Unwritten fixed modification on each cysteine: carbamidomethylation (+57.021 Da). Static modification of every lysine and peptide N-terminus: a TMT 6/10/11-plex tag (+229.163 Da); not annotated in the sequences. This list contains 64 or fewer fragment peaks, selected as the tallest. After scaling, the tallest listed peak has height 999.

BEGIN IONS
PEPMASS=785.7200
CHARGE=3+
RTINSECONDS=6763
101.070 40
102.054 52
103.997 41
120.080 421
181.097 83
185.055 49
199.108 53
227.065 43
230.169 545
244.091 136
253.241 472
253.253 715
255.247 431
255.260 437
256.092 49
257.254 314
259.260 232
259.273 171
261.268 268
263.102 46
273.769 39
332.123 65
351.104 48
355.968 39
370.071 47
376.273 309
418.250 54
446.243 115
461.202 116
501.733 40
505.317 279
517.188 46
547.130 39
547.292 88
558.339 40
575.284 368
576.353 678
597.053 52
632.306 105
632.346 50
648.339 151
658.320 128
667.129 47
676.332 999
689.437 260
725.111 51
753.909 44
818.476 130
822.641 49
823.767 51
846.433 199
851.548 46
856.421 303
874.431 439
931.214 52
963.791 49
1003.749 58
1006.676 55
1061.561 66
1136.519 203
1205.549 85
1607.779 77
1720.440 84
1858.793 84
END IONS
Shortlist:
#1 SEETPTFDSANEEIAEK - 0.99
Modifications: only the fixed ones; Calculated mass: 2354.1531 Da; Precursor error: -6.3 ppm; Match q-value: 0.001; Neutral mass: 2354.138 Da; Order taken from the database: S1-E2, P5-T6, F7-D8, S9-A10, N11-E12
Fragment annotation:
y1 376.273
y2 505.317
y3 576.353
y4 689.437
y5 818.476
y7 1061.561
b2 446.243
b3 575.284
b4 676.332
b6 874.431
b8 1136.519
y3-H2O 558.339
b4-H2O 658.320
b6-H2O 856.421
b9-H2O 1205.549
a2 418.250
a3 547.292
a4 648.339
a6 846.433
int(TP-H2O) 181.097
int(TP) 199.108
int(NE) 244.091
int(FD) 263.102
int(PTFD) 461.202
imm. E 102.054
imm. F 120.080
cleaved tag 230.169

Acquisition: Source species: Mytilus galloprovincialis. Recorded for this sample: material: oocytes; multiplexed conditions: seawater control, DMSO 1.5 M, ethylene glycol 1.5 M, each cryoprotectant with flash freezing or monitored slow freezing; fraction: 1. Protein digestion was performed with trypsin. The instrument in this experiment was LTQ Orbitrap Elite.